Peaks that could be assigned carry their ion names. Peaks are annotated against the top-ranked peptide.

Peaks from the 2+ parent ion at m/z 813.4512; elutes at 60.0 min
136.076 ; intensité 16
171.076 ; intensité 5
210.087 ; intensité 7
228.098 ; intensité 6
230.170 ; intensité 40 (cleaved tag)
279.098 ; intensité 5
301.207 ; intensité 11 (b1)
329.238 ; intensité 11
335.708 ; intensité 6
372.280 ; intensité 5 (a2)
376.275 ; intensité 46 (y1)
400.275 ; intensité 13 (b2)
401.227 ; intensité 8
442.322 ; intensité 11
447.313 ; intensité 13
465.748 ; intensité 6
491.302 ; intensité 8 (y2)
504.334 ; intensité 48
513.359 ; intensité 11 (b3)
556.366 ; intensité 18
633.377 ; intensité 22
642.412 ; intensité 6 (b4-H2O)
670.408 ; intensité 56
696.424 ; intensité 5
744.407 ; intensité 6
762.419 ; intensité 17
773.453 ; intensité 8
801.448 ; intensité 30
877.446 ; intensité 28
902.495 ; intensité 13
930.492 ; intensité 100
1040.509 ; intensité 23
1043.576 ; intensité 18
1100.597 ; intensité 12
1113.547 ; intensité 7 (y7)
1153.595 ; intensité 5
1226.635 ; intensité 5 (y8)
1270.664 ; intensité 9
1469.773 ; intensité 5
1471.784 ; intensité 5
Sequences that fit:
- [TMT6plex]-AVLFC[Carbamidomethyl]LSDDK[TMT6plex] [99%]
Modified residues: a TMT 6/10/11-plex tag on the N-terminus, carbamidomethylation on C5 and a TMT 6/10/11-plex tag on K10 | Elemental formula: C67[13C]8H122N14[15N]2O21S | Calculated monoisotopic mass: 1624.8900 Da | Error: -1.3 ppm | Cleavages seen: 5 of 9 | Source protein: Cofilin-2 (Cfl2, P45591) | Location: 35-44 | Taxon: Mus musculus | Precursor neutral mass: 1624.888 Da | Stretches of unproven order: F4-D8

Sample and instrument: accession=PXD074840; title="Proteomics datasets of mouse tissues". The sample originates from Mus musculus. The sample: strain: C57BL/6N; sex: male and female mixed in TMT set. For digestion, trypsin was used. MS/MS on Orbitrap Exploris 240, fragmentation by HCD.